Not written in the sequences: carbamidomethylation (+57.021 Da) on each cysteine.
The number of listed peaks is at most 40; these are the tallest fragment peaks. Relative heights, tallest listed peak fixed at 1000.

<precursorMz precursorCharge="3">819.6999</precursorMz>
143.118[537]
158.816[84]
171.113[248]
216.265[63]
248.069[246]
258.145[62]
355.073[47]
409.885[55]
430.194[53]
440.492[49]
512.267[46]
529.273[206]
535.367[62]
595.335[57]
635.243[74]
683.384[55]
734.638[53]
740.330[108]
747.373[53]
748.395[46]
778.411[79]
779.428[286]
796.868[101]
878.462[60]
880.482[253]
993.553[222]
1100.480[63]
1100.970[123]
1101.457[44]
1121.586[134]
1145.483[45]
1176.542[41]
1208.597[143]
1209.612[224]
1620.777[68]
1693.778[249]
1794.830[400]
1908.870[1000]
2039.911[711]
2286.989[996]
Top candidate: GISCMNTTLSESPFKCDPDAAR, probability 90%
Calculated mass: 2456.0770 Da
Precursor error: +0.3 ppm
Bond coverage: 10 of 21
Order not shown by the fragments: G1-I2, S10-S12, P13-D17, P18-R22
Peaks accounted for: 1908.870 (y(17)+) | 2286.989 (y(20)+) | 2039.911 (y(18)+) | 143.118 (a(2)+) | 1794.830 (y(16)+) | 1693.778 (y(15)+) | 171.113 (b(2)+) | 248.069 (internal SC) | 529.273 (y(5)+) | 740.330 (y(13)++) | 796.868 (y(14)++) | 1100.480 (y(19)++) | 258.145 (b(3)+) | 1176.542 (y(10)+)

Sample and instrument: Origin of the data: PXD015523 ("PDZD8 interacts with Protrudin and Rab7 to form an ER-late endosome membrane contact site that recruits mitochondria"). The sample is from Homo sapiens. Sample conditions: strain: HCT116; material: cells; treatment: DSP crosslinking; extract: immunoprecipitation, on-bead tryptic digest. Cleaved with trypsin. Instrument for these spectra: Q Exactive Plus. Fragments with a clear isotope pattern were recalculated as singly charged ions.